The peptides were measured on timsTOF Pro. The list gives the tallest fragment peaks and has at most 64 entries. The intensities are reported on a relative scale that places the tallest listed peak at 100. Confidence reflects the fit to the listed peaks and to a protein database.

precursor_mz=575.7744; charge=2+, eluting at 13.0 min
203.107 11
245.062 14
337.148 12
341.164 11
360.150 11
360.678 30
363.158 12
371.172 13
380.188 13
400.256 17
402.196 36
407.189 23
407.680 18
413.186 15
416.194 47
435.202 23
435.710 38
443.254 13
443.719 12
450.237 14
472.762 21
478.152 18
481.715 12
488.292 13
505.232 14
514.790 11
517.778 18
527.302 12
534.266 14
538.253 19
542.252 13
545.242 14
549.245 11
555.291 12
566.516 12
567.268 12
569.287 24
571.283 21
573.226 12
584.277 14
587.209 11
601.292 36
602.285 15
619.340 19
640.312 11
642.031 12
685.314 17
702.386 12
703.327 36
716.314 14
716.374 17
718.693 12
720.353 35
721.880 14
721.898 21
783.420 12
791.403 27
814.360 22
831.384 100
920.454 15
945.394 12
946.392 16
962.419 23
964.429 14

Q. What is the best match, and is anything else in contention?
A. TEEKTNQMIG (almost certain)

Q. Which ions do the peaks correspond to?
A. y(7) 791.403, y(8) 920.454, b(6) 703.327, b(7) 831.384, b(7) 2+ 416.194, b(8) 962.419, b(8) 2+ 481.715, b(9) 2+ 538.253, y(5)-NH3 545.242, b(6)-H2O 685.314, b(7)-NH3 814.360, b(7)-H2O 2+ 407.189, b(7)-NH3 2+ 407.680, b(8)-NH3 945.394, precursor-NH3 2+ 567.268